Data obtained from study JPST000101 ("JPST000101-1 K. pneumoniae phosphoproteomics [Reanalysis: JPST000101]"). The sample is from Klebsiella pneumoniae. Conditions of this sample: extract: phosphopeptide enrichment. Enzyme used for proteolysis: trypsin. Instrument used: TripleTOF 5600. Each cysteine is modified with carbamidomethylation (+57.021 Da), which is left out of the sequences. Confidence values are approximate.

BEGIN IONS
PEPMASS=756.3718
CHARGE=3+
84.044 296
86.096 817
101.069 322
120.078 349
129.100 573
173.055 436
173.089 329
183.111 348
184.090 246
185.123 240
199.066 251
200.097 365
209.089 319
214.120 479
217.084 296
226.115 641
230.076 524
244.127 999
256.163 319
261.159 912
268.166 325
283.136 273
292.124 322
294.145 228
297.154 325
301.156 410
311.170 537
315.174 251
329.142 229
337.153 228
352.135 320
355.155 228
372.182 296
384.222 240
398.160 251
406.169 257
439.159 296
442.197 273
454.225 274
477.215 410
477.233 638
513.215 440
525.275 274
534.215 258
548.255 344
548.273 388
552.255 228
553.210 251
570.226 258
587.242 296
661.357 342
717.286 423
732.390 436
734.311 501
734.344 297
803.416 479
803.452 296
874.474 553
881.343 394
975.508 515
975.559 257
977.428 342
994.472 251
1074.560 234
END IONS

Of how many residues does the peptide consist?
Residues: 23.

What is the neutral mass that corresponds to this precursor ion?
Applying (m/z − 1.00728) × 3 yields 2266.094 Da.

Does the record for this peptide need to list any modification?
Yes, this peptide has deamidation on N1 and oxidation on M9.

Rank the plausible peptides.
N(+0.98)GGVNSGFM(+15.99)IAQVTAAALASENK (very strong)

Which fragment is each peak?
mz,ion
84.044,imm. E-H2O
86.096,imm. L/I
173.055,b2
214.120,int(VN)
217.084,int(SE)
230.076,b3
244.127,y2-NH3
261.159,y2
329.142,b4
352.135,int(GFM(+15.99))
372.182,y3-H2O
406.169,int(NSGF)
477.233,y4
548.273,y5
570.226,b7-NH3
587.242,b7
661.357,y6
717.286,b8-NH3
732.390,y7
734.311,b8
803.416,y8
874.474,y9
881.343,b9
975.508,y10
1074.560,y11